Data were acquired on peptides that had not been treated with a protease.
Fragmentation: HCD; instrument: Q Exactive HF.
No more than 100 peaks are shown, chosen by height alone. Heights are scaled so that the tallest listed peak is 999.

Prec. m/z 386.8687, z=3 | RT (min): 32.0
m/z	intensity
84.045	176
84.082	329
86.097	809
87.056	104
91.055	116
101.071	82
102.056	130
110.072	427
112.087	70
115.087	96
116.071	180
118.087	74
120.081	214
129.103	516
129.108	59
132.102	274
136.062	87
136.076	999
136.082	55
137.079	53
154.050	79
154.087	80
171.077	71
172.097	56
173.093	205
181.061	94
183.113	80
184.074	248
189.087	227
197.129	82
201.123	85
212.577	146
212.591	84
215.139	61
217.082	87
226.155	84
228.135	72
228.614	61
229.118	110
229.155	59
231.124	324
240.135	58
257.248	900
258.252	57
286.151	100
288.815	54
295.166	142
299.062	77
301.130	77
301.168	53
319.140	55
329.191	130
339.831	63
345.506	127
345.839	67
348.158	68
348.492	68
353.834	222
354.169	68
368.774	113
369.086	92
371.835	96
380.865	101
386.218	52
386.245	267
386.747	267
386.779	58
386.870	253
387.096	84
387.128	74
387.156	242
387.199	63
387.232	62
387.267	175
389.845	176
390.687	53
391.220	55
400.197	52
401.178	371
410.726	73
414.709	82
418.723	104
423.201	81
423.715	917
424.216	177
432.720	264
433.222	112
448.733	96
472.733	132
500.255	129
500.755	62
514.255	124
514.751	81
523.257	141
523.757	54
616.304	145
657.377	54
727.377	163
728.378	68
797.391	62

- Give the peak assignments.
  y1 (132.102); y2 (295.166); y5 (657.377); y5++ (329.191); b2 (286.151); b3 (401.178); b6 (727.377); b7++ (432.720); b8++ (514.255); b7-H2O++ (423.715); precursor-H2O+++ (380.865); precursor+++ (386.870); immonium E-H2O (84.045); immonium K-NH3 (84.082); immonium L/I (86.097); immonium E (102.056); immonium H (110.072); immonium R-NH3 (112.087); immonium Y (136.076); immonium Y 13C (137.079); b7-H2O++ 13C (424.216); b7++ 13C (433.222); b6 13C (728.378)

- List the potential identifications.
  REDTPKHYL
Certainty: 99%

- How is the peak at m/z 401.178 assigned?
  m/z 401.178: b3, the first 3 residues (RED), charge 1+.